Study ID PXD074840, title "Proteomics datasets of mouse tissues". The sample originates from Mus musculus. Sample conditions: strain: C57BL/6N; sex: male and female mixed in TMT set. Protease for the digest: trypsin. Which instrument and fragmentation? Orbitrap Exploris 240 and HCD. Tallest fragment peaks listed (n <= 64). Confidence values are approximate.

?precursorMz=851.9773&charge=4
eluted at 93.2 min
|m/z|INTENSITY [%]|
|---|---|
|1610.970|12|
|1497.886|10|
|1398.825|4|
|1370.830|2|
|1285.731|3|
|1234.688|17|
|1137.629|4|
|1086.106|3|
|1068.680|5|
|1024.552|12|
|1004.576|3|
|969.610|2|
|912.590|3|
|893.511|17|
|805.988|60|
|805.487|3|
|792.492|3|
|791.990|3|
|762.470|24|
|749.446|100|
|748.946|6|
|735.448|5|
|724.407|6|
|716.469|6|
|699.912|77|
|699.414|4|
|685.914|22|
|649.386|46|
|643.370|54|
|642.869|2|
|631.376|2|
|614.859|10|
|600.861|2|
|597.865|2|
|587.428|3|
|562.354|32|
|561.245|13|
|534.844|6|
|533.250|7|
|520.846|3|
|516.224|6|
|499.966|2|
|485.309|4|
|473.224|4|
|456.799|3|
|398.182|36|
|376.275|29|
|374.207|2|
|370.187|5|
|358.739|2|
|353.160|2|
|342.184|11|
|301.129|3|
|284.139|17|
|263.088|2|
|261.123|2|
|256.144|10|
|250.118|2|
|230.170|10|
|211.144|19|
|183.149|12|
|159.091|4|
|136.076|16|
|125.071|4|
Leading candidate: [+229.1629]-K[+229.1629]EPVGVC[+57.0215]GIVIPWNYPLMMLSWK[+229.1629] - near certain, 99%
Mods: a TMT 6/10/11-plex tag on the N-terminus, a TMT 6/10/11-plex tag on K1, carbamidomethylation on C7 and a TMT 6/10/11-plex tag on K23 | Formula: C152[13C]12H257N32[15N]3O36S3 | Monoisotopic mass: 3403.8831 Da | Mass error: -0.9 ppm | Matched intensity: 89% | Bonds covered: 19 of 22 | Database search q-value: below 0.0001 | Source protein: Cytosolic 10-formyltetrahydrofolate dehydrogenase (Aldh1l1, Q8R0Y6) | Residues: 561-583 | Organism: Mus musculus | Observed mass: 3403.880 Da
Peak annotations: 749.446 (b(10)^2), 699.912 (b(9)^2), 805.988 (b(11)^2), 643.370 (b(8)^2), 649.386 (y(3)), 398.182 (int(PWN)), 562.354 (y(2)), 376.275 (y(1)), 762.470 (y(4)), 211.144 (int(IP)), 1234.688 (y(8)), 284.139 (int(PW)), 893.511 (y(5)), 136.076 (imm(Y)), 561.245 (int(PWNY)), 1610.970 (b(11)), 183.149 (int(IP-28)), 1024.552 (y(6)), 342.184 (int(PLM)), 230.170 (tag ion), 256.144 (int(PW-28)), 1497.886 (b(10)), 614.859 (b(7)^2), 534.844 (b(6)^2), 716.469 (b(2)), 1068.680 (b(6)), 1398.825 (b(9)), 473.224 (int(PLMM)), 159.091 (imm(W)), 1137.629 (y(7)), 485.309 (b(5)^2), 1285.731 (b(8)), 301.129 (int(WN)), 1086.106 (b(15)^2), 912.590 (b(4)), 587.428 (b(1)), 456.799 (b(4)^2), 1004.576 (b(14)^2), 358.739 (b(2)^2), 263.088 (int(MM)), 261.123 (int(YP)), 374.207 (int(YPL)), 631.376 (y(3)-18), 1370.830 (a(9)), 969.610 (b(5))